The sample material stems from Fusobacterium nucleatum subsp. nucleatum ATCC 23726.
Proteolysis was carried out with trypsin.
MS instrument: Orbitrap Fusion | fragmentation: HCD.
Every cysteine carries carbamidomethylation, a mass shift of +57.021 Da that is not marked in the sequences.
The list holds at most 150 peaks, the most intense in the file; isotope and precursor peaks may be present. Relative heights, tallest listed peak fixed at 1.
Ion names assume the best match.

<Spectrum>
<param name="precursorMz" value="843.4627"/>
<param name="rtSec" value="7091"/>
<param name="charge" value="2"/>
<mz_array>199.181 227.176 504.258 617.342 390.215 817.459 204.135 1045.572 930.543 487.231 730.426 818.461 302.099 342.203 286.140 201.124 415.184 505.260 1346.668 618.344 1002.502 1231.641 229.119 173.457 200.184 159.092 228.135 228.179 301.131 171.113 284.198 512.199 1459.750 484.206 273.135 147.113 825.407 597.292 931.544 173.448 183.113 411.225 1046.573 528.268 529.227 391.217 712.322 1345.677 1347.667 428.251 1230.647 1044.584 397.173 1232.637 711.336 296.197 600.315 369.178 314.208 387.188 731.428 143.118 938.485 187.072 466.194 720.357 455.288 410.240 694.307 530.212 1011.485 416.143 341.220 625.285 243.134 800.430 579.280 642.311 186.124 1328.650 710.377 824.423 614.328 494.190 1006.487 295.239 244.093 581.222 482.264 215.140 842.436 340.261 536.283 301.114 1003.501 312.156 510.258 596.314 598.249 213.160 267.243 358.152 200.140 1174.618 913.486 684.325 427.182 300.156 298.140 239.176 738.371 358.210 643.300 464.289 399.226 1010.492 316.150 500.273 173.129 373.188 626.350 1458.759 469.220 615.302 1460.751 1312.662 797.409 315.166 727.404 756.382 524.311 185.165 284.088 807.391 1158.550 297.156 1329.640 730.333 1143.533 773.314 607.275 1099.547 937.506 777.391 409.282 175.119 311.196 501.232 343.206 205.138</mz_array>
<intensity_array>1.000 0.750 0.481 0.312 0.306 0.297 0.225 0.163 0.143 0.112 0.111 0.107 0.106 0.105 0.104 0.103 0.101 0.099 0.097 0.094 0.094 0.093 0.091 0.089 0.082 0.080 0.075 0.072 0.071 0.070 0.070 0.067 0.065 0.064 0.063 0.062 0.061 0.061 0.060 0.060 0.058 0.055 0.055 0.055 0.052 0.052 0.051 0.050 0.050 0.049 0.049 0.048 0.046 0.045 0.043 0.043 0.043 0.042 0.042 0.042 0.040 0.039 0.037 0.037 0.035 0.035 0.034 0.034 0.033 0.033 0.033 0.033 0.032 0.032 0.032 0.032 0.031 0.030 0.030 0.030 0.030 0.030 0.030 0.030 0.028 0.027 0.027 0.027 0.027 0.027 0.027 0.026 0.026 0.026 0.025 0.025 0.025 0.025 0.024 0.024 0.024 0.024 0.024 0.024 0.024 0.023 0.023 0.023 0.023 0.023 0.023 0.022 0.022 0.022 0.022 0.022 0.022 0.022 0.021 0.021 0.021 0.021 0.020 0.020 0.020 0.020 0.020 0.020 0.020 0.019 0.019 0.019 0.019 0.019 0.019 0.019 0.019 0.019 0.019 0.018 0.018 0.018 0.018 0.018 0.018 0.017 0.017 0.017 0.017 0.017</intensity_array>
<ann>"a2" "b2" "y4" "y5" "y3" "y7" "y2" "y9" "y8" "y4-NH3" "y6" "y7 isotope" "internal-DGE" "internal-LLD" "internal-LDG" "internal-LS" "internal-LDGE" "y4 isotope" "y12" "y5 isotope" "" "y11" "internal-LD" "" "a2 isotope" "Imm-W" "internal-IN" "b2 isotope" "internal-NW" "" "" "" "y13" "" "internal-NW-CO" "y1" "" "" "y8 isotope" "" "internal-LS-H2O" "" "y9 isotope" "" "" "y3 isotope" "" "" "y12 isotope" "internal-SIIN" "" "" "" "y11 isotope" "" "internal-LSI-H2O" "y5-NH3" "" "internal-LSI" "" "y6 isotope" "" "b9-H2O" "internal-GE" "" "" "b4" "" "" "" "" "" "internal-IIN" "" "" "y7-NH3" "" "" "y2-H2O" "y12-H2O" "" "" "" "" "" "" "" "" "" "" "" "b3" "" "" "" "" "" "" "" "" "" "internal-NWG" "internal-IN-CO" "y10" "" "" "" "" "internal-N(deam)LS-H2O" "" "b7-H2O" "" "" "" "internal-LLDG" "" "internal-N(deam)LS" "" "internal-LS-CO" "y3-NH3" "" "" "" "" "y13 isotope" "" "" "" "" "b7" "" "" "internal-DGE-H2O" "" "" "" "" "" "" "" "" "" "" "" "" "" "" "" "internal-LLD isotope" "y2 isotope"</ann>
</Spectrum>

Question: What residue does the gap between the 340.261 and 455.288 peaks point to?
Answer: The distance between the peaks is 115.027, which fits the residue mass of aspartate (D), 115.027.

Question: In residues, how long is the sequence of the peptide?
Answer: It contains 15 residues.

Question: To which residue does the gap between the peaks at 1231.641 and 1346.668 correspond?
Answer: Taking the difference yields 115.027, in agreement with aspartate (D), residue mass 115.027.

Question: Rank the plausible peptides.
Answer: ILLDGEN(deam)LSIINWGK (0.99)